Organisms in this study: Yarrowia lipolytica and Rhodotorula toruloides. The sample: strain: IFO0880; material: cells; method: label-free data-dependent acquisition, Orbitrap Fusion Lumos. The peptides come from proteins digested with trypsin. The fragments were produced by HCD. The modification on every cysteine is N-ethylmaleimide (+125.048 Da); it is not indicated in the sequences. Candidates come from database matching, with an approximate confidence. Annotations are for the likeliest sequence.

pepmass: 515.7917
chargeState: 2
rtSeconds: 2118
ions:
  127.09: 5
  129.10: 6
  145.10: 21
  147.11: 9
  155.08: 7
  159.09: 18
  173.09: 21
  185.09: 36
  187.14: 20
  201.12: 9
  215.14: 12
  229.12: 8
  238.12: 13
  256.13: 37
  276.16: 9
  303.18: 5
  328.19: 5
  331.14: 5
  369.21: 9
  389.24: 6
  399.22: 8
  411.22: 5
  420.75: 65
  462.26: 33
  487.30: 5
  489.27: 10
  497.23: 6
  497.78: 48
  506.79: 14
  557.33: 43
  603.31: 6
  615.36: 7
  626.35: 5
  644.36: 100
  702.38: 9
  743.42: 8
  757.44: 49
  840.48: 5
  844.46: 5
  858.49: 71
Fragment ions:
147.11  y(1)
276.16  y(2)
389.24  y(3)
557.33  y(5)
644.36  y(6)
757.44  y(7)
858.49  y(8)
173.09  b(2)
129.10  y(1)-H2O
626.35  y(6)-H2O
840.48  y(8)-H2O
420.75  y(8)-H2O^2
155.08  b(2)-H2O
256.13  b(3)-H2O
369.21  b(4)-H2O
145.10  a(2)
506.79  prec-H2O^2
185.09  internal SP
187.14  internal TL-CO
201.12  internal LS
215.14  internal TL
399.22  internal TLSP
411.22  internal PAIE
Ranking:
- ATTLSPAIEK	secure, 99%
Mods: none
Molecular formula: C45H79N11O16
Theoretical neutral mass: 1029.5706 Da
Error: -1.7 ppm
Cleavages seen: 7 of 9
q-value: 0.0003
Protein: Uncharacterized protein (FGENESH: predicted gene_7.368, A0A0K3CHK7)
Location: 167-176
Taxon: Rhodotorula toruloides
Measured neutral mass: 1029.569 Da